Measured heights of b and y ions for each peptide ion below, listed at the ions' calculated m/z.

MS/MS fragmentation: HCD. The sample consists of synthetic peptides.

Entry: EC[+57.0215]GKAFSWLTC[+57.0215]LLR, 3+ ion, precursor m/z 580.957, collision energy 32
175.119,7 "y1"
281.163,1 "y4++"
288.203,6 "y2"
290.081,2 "b2"
331.686,5 "y5++"
401.287,14 "y3"
561.318,32 "y4"
662.365,100 "y5"
693.302,4 "b6"
726.395,1 "y12++"
775.449,34 "y6"
780.334,2 "b7"
806.410,3 "y13++"
961.529,5 "y7"
966.414,6 "b8"
1048.561,4 "y8"

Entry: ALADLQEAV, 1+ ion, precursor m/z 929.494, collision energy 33
118.086,6 "y1"
185.128,49 "b2"
189.123,9 "y2"
256.166,16 "b3"
371.193,100 "b4"
446.225,6 "y4"
484.277,26 "b5"
612.335,10 "b6"
741.378,8 "b7"
812.415,4 "b8"

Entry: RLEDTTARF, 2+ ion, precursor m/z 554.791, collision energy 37
166.086,24 "y1"
270.192,7 "b2"
322.187,4 "y2"
393.224,4 "y3"
399.235,20 "b3"
472.251,27 "b8++"
494.272,7 "y4"
514.262,100 "b4"
595.320,76 "y5"
615.310,18 "b5"
710.347,22 "y6"
716.357,31 "b6"
787.394,38 "b7"
839.389,27 "y7"
952.473,36 "y8"

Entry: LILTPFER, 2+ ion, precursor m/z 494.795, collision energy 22
175.119,1 "y1"
227.175,73 "b2"
274.645,8 "y4++"
325.169,1 "y5++"
340.259,12 "b3"
381.711,4 "y6++"
438.253,2 "y7++"
441.307,10 "b4"
548.283,37 "y4"
649.330,32 "y5"
762.414,100 "y6"
875.499,3 "y7"

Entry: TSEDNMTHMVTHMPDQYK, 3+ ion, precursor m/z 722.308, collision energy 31
147.113,21 "y1"
189.087,40 "b2"
310.176,13 "y2"
438.235,12 "y3"
459.711,4 "y7++"
553.262,5 "y4"
625.289,6 "y10++"
650.314,100 "y5"
692.785,4 "b12++"
693.818,16 "y11++"
744.342,12 "y12++"
781.355,29 "y6"
809.862,4 "y13++"
866.884,12 "y14++"
916.346,5 "b8"
918.414,12 "y7"
924.397,18 "y15++"
988.919,15 "y16++"
1019.461,19 "y8"
1118.530,11 "y9"
1249.570,5 "y10"

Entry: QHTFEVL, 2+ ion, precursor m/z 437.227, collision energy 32
132.102,100 "y1"
231.170,11 "y2"
266.125,25 "b2"
322.145,4 "b5++"
367.172,10 "b3"
514.241,8 "b4"
643.283,36 "b5"
742.352,8 "b6"